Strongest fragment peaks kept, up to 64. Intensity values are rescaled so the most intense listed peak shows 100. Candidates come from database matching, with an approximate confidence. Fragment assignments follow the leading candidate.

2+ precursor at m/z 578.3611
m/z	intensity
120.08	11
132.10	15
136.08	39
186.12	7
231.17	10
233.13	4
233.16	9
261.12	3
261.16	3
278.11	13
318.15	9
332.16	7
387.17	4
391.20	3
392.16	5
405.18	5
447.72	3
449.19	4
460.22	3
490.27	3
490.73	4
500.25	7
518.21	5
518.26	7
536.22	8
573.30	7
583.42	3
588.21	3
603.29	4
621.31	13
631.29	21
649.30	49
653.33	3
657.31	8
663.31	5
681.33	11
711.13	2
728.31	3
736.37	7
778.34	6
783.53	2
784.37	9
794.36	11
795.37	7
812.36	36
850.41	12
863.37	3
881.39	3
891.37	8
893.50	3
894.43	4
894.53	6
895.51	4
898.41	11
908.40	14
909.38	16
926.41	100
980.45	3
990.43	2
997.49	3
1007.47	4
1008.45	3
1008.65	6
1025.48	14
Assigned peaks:
* 132.10 = y1 +L
* 583.42 = y5
* 783.53 = y7 +SL
* 1008.65 = y9 +PQ
* 460.22 = b4
* 573.30 = b5 +L
* 653.33 = b6-NH3
* 120.08 = imm(F)
Candidate sequences:
- FPQSLPKLLL (0.85)
Formula: C57H94N12O13; Share of listed intensity explained: 8%; Bonds covered: 5 of 9; Taxon: Homo sapiens

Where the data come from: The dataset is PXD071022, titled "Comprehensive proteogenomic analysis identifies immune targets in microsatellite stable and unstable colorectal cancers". Origin (species): Homo sapiens. Experimental condition: material: primary tumor tissue (rectum); clinical group: rectum adenocarcinoma; extract: HLA class I peptides (W6/32 immunoprecipitation). Sample preparation did not include digestion with a protease. Mass spectrometer used: Orbitrap Ascend.